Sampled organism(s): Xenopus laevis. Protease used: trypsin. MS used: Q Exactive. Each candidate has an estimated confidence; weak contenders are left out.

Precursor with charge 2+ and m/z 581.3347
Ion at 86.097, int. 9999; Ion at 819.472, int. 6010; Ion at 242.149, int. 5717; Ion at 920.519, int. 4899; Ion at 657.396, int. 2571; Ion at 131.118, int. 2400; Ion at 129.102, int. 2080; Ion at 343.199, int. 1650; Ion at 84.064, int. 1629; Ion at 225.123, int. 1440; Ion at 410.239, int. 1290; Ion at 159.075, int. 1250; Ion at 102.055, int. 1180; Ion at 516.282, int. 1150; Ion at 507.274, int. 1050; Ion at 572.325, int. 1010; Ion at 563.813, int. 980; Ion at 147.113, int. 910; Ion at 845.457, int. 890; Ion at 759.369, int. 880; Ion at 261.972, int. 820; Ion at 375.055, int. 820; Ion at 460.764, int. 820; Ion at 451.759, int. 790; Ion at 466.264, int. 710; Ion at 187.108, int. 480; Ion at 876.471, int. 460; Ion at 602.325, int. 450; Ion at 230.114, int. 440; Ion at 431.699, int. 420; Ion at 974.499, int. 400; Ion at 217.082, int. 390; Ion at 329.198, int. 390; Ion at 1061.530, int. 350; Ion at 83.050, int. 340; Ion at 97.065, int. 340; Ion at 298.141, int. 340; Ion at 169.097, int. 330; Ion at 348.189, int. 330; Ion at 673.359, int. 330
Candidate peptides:
#1 IQTPAK[Carbamidomethyl]FTAK | outside chance, 35%
Ion assignments:
Ion at 86.097, int. 9999 "imm L/I"; Ion at 819.472, int. 6010 "y7+"; Ion at 242.149, int. 5717 "b2+"; Ion at 920.519, int. 4899 "y8+"; Ion at 657.396, int. 2571 "n/a"; Ion at 131.118, int. 2400 "n/a"; Ion at 129.102, int. 2080 "y1-H2O+"; Ion at 343.199, int. 1650 "b3+"; Ion at 84.064, int. 1629 "n/a"; Ion at 225.123, int. 1440 "b2-NH3+"; Ion at 410.239, int. 1290 "y7++"; Ion at 159.075, int. 1250 "n/a"; Ion at 102.055, int. 1180 "n/a"; Ion at 516.282, int. 1150 "y9-NH3++"; Ion at 507.274, int. 1050 "n/a"; Ion at 572.325, int. 1010 "precursor-H2O++"; Ion at 563.813, int. 980 "n/a"; Ion at 147.113, int. 910 "y1+"; Ion at 845.457, int. 890 "n/a"; Ion at 759.369, int. 880 "n/a"; Ion at 261.972, int. 820 "n/a"; Ion at 375.055, int. 820 "n/a"; Ion at 460.764, int. 820 "y8++"; Ion at 451.759, int. 790 "y8-H2O++"; Ion at 466.264, int. 710 "y4+"; Ion at 187.108, int. 480 "n/a"; Ion at 876.471, int. 460 "n/a"; Ion at 602.325, int. 450 "internal-PAK[Carbamidomethyl]FT"; Ion at 230.114, int. 440 "internal-QT"; Ion at 431.699, int. 420 "n/a"; Ion at 974.499, int. 400 "n/a"; Ion at 217.082, int. 390 "n/a"; Ion at 329.198, int. 390 "n/a"; Ion at 1061.530, int. 350 "n/a"; Ion at 83.050, int. 340 "n/a"; Ion at 97.065, int. 340 "n/a"; Ion at 298.141, int. 340 "n/a"; Ion at 169.097, int. 330 "internal-PA"; Ion at 348.189, int. 330 "n/a"; Ion at 673.359, int. 330 "n/a"